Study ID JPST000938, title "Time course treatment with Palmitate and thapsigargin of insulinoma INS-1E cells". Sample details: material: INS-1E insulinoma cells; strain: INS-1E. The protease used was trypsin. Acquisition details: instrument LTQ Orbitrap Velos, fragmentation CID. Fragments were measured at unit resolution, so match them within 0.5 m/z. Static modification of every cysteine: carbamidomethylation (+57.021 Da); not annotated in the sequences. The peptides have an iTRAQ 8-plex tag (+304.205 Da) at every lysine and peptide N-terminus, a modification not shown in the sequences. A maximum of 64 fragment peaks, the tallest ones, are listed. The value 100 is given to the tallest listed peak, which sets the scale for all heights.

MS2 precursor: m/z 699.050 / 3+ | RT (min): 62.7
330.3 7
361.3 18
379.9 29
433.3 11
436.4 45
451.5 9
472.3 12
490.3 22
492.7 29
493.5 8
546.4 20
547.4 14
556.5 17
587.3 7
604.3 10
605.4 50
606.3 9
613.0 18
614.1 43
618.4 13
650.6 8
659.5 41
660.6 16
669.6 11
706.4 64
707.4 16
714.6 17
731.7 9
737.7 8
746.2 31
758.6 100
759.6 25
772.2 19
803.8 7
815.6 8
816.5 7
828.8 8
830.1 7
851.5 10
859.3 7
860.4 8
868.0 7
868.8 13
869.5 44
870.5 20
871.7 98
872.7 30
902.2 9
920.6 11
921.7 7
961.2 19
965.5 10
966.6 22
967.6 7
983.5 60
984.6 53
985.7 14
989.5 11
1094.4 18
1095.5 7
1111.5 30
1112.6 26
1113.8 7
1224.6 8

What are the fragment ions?
* 361.3 = y3+
* 490.3 = y4+
* 605.4 = y5+
* 706.4 = y6+
* 869.5 = y7+
* 983.5 = y8+
* 1111.5 = y9+
* 556.5 = y9++
* 1224.6 = y10+
* 613.0 = y10++
* 669.6 = y11++
* 433.3 = b1+
* 546.4 = b2+
* 659.5 = b3+
* 330.3 = b3++
* 758.6 = b4+
* 871.7 = b5+
* 436.4 = b5++
* 614.1 = b8++
* 746.2 = b10++
* 803.8 = b11++
* 868.0 = b12++
* 961.2 = b14++
* 472.3 = y4-H2O+
* 587.3 = y5-H2O+
* 965.5 = y8-H2O+
* 606.3 = y5+ 13C
* 660.6 = b3+ 13C
* 707.4 = y6+ 13C
* 759.6 = b4+ 13C
* 870.5 = y7+ 13C
* 872.7 = b5+ 13C
* 1112.6 = y9+ 13C

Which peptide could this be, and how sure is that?
QLLVLLQNYTDEGER
Confidence: very high, 99%